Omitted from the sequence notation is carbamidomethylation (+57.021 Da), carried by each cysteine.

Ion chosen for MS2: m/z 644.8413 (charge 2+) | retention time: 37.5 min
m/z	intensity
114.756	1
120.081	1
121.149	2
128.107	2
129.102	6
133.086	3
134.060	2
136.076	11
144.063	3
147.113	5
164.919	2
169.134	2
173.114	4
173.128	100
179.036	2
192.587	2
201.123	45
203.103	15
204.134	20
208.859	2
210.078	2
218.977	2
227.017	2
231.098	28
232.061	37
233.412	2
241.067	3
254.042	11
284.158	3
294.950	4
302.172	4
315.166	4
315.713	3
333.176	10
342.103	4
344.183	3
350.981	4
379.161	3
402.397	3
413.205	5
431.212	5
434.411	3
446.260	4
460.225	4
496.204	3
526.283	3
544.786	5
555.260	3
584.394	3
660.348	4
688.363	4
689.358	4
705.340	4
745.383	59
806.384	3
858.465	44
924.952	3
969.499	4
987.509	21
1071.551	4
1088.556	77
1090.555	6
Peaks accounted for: y(1) (147.113) | y(2) (204.134) | y(3) (333.176) | y(4) (446.260) | y(6) (688.363) | y(7) (745.383) | y(8) (858.465) | y(9) (987.509) | y(10) (1088.556) | y(10)++ (544.786) | b(2) (201.123) | b(3) (302.172) | b(4) (431.212) | y(1)-H2O (129.102) | y(3)-H2O (315.166) | y(9)-H2O (969.499) | b(3)-H2O (284.158) | b(4)-H2O (413.205) | b(5)-H2O (526.283) | a(2) (173.128) | int(TE-CO) (203.103) | int(TE) (231.098) | int(TEL) (344.183)
Sequence: TVTELGNQLEGK
Confidence: confident
Modified residues: none
Elemental formula: C54H93N15O21
Calculated monoisotopic mass: 1287.6670 Da
Precursor mass error: +0.8 ppm
Protein match: Zinc finger protein 398 (ZNF398, Q8TD17)
Residues: 84-95
Organism: Homo sapiens
Neutral mass: 1287.668 Da
Order not shown by the fragments: T1-V2, N7-Q8

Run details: Source species: Homo sapiens. Digested with trypsin. Fragmentation type: HCD.